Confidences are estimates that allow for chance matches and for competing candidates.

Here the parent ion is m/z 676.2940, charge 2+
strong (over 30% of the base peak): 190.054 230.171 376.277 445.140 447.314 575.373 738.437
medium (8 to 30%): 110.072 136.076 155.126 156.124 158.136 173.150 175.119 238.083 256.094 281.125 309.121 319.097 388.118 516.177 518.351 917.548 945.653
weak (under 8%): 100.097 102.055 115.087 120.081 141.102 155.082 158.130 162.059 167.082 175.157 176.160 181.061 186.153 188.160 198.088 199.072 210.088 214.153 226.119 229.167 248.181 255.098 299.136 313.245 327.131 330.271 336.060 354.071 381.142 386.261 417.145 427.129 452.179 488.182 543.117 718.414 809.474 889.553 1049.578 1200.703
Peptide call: [Acetyl]-M[Oxidation]ES[Phospho]GAYGAAK[TMT6plex]
Posterior probability: 99%
Close rivals: -
Formula: C51[13C]4H88N12[15N]O22PS; Precursor error: +0.3 ppm; Explained intensity: 65%; Backbone bonds with an ion: 8 of 9; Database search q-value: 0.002; Observed mass: 1350.573 Da
Identified fragments: imm. E = 102.055; imm. Y = 136.076; a1 = 162.059; b1 = 190.054; tag ion = 230.171; b2-CH4SO = 255.098; b2 = 319.097; int. ES[Phospho]G-H2O = 336.060; int. ES[Phospho]G = 354.071; y1 = 376.277; b3-H3PO4 = 388.118; b4-H3PO4 = 445.140; y2 = 447.314; b5-H3PO4 = 516.177; y3 = 518.351; b4 = 543.117; y4 = 575.373; y5 = 738.437; y6 = 809.474

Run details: The sample analysed here came from Homo sapiens. Experimental condition: strain: iPSC line with NKX2-1 GFP and SFTPC tdTomato reporters; material: iPSC-derived alveolar epithelial type 2 cells; genotype: doxycycline-inducible KRAS G12D in AAVS1; extract: phosphopeptide enrichment; tmt mix: doxycycline vs vehicle. Proteins were proteolysed with trypsin. Spectra were acquired on Q Exactive HF-X. Fragment m/z values are singly charged equivalents where a charge could be assigned, and as recorded otherwise.